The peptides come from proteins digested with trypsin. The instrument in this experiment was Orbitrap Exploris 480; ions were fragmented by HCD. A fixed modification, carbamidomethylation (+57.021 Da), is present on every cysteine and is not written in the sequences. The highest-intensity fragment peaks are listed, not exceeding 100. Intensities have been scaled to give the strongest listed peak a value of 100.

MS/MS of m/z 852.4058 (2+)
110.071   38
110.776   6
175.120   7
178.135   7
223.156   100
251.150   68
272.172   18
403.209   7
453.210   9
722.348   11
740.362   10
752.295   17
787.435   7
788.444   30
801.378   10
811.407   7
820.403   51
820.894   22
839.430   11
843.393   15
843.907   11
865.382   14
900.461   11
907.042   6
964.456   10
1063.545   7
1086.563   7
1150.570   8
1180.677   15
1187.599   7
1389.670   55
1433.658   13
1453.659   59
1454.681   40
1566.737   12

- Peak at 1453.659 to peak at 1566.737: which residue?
  The match is leucine or isoleucine (L/I): gap 113.078, residue mass 113.084.

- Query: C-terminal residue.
  R, that is, arginine.

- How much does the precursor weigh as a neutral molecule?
  Taking the proton mass 1.00728 off the m/z and then multiplying by 2 gives 1702.797 Da.

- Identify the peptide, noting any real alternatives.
  1. HISDTSVVLSM[+15.9949]DNNR | 0.99

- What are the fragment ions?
  - immonium H, 110.071
- y1, 175.120
- a2, 223.156
- b2, 251.150
- y3, 403.209
- b4, 453.210
- b7-H2O, 722.348
- b7, 740.362
- y6, 752.295
- precursor-CH4SO^2, 820.403
- b8, 839.430
- precursor-H2O^2, 843.393
- precursor-NH3^2, 843.907
- y7, 865.382
- y8-CH4SO, 900.461
- y8, 964.456
- y10-CH4SO, 1086.563
- y10, 1150.570
- y11-CH4SO, 1187.599
- y13-CH4SO, 1389.670
- y13, 1453.659
- y14, 1566.737

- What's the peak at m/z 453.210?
  m/z 453.210 represents b4, namely the first 4 residues (HISD), charge 1+.

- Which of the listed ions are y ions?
  y1, y3, y6, y7, y8, y10, y13 and y14.